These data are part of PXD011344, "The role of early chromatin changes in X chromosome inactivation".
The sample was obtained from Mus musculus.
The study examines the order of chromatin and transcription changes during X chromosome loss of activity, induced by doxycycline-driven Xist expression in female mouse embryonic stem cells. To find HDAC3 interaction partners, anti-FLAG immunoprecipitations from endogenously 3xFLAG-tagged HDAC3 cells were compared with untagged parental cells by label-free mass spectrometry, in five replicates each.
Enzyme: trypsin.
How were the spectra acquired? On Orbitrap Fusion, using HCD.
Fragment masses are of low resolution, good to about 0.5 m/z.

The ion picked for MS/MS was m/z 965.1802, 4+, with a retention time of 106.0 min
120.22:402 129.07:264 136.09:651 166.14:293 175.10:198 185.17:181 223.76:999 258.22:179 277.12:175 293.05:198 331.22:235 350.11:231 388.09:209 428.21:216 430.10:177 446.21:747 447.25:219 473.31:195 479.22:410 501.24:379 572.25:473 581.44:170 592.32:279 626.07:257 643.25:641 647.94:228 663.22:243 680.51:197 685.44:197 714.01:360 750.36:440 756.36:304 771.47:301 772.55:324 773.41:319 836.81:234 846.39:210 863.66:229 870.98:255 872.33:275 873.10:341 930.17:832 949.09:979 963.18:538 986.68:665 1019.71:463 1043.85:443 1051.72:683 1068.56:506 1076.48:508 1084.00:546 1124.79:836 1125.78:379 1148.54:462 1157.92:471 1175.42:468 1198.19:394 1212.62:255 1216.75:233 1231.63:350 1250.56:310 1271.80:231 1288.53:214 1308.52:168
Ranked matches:
- ADYEIASKEQDFFFELDAMDHLQSFIADC(diox)DRR, 75%
- ADYEIASKEQDFFFELDAM(diox)DHLQSFIADCDRR, 10%
- none of these, 15%
These differ only in where the modification sits.
Neutral mass: 3856.692 Da
Matched peaks, assuming the first:
120.22 → F immonium
136.09 → Y immonium
166.14 → y2(2+)
175.10 → y1
223.76 → y3(2+)
331.22 → y2
350.11 → b3
428.21 → y3-H2O
446.21 → y3
447.25 → y3 iso1
479.22 → b4
581.44 → y4
592.32 → b5
626.07 → b11(2+)
663.22 → b6
750.36 → b7
846.39 → b14(2+)
873.10 → b22(3+)
963.18 → y16(2+)
1019.71 → y17(2+)
1084.00 → y18(2+)
1157.92 → y19(2+)
1250.56 → b11
1308.52 → b22(2+)